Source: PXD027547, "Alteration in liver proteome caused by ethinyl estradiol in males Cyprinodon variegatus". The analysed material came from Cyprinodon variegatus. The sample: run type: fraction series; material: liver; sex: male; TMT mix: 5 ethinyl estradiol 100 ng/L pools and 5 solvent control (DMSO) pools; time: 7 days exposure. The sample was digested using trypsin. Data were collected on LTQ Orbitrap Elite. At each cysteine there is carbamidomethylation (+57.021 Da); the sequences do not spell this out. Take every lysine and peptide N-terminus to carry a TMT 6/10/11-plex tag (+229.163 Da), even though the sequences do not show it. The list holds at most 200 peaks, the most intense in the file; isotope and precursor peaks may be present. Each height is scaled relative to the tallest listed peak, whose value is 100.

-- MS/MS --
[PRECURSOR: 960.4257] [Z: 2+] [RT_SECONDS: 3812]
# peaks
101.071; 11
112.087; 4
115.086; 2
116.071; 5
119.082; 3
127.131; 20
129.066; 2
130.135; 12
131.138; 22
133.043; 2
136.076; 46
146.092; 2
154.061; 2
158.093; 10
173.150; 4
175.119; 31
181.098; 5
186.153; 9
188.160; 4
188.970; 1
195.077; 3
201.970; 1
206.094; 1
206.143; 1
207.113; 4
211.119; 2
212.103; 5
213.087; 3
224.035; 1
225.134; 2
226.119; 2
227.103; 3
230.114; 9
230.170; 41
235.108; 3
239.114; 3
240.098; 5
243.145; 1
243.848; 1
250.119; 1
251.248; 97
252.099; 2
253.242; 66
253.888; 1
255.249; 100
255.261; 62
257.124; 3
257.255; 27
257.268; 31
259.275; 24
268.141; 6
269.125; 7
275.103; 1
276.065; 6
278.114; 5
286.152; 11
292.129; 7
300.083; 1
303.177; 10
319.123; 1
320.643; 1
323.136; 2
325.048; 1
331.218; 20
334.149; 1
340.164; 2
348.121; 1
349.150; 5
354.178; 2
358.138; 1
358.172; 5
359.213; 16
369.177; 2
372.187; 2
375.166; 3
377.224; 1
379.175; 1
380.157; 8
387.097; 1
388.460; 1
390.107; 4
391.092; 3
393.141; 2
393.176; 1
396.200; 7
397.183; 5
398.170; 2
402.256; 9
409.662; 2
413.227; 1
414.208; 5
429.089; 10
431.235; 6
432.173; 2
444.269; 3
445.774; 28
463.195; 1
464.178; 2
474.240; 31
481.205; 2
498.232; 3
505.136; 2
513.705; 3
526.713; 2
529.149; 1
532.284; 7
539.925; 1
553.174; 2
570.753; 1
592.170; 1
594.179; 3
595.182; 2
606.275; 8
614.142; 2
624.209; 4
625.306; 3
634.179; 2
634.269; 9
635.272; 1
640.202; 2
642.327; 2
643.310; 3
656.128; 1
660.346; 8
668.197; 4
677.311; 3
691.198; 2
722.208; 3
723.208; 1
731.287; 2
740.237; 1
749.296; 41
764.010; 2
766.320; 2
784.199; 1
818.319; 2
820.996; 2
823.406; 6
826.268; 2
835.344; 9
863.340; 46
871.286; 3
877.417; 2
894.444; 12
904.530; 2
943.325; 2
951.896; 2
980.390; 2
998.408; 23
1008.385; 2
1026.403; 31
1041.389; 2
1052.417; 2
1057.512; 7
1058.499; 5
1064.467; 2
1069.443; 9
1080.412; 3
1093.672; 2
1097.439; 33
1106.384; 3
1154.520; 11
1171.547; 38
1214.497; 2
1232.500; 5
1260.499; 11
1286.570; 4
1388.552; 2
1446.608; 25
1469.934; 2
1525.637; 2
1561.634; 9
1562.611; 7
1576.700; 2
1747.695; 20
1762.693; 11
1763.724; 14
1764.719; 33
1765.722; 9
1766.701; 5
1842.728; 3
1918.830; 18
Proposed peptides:
  EDCDNYAYQTQQR | almost certain, 99%
Molecular formula: C76[13C]4H119N22[15N]O30S
Calculated monoisotopic mass: 1918.8318 Da
Protein's organism: Cyprinodon variegatus
Measured neutral mass: 1918.837 Da
Order taken from the database: none
Fragment matches: Imm-Q 101.071; Imm-R-17 112.087; reporter 127.131; reporter 130.135; reporter 131.138; Imm-C(cam) 133.043; Imm-Y 136.076; y1-17 158.093; y1 175.119; cleaved tag 230.170; y2-17 286.152; y2 303.177; a1 331.218; int. QTQ-18 340.164; int. NYA 349.150; int. QTQ 358.172; b1 359.213; int. YQT-18 375.166; int. CDN 390.107; int. DCD 391.092; int. DNY 393.141; int. YQT 393.176; int. YAY 398.170; y3-18 413.227; y3-17 414.208; y3 431.235; int. DNYA 464.178; b2 474.240; int. DCDN 505.136; y4 532.284; int. CDNY 553.174; a3 606.275; b3 634.269; b3 isotope 635.272; y5-18 642.327; y5-17 643.310; y5 660.346; b4-18 731.287; b4 749.296; y6 823.406; a5 835.344; b5 863.340; y7-17 877.417; y7 894.444; a6 998.408; b6-18 1008.385; b6 1026.403; y8 1057.512; a7 1069.443; b7-17 1080.412; b7 1097.439; y9-17 1154.520; y9 1171.547; b8 1260.499; y10 1286.570; b9 1388.552; y11 1446.608; y12 1561.634